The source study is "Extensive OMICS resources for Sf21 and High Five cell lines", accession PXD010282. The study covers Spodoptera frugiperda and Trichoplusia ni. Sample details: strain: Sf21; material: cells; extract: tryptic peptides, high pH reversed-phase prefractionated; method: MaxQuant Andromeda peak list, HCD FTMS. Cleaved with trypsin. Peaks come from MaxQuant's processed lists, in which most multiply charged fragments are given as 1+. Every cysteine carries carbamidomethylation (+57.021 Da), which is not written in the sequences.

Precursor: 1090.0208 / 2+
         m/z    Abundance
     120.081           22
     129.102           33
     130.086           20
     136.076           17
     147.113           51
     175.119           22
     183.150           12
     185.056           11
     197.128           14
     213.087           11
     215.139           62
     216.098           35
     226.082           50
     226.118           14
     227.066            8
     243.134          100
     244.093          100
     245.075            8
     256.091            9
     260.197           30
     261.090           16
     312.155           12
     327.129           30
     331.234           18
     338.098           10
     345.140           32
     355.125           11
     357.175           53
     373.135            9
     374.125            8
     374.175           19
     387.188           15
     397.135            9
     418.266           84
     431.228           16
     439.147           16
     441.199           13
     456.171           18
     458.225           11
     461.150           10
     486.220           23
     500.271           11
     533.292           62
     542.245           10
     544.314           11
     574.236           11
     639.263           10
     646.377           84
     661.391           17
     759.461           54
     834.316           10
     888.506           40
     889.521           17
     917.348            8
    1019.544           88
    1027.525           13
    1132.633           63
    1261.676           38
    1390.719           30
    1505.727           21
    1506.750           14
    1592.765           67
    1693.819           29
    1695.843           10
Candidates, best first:
1. LENETSDEELMEILDSAIK (high, 99%)
Modified residues: none | Formula: C91H151N21O38S | Error: +1.0 ppm | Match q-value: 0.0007
Peaks accounted for:
m/z 243.134: b(2)
m/z 244.093: int EN
m/z 1019.544: y(9)
m/z 418.266: y(4)
m/z 646.377: y(6)
m/z 1592.765: y(14)
m/z 1132.633: y(10)
m/z 533.292: y(5)
m/z 215.139: a(2)
m/z 759.461: y(7)
m/z 357.175: b(3)
m/z 147.113: y(1)
m/z 226.082: int EN-H2O
m/z 888.506: y(8)
m/z 1261.676: y(11)
m/z 216.098: int EN-CO
m/z 129.102: y(1)-H2O
m/z 345.140: int NET
m/z 260.197: y(2)
m/z 1390.719: y(12)
m/z 327.129: int NET-H2O
m/z 1693.819: y(15)
m/z 486.220: b(4)
m/z 1505.727: y(13)
m/z 130.086: y(1)-NH3
m/z 374.175: int ELM
m/z 331.234: y(3)
m/z 261.090: int ME
m/z 387.188: int LDSA
m/z 355.125: int ENE-H2O
m/z 458.225: a(4)
m/z 461.150: int SDEE
m/z 373.135: int ENE
m/z 245.075: int DE
m/z 227.066: int DE-H2O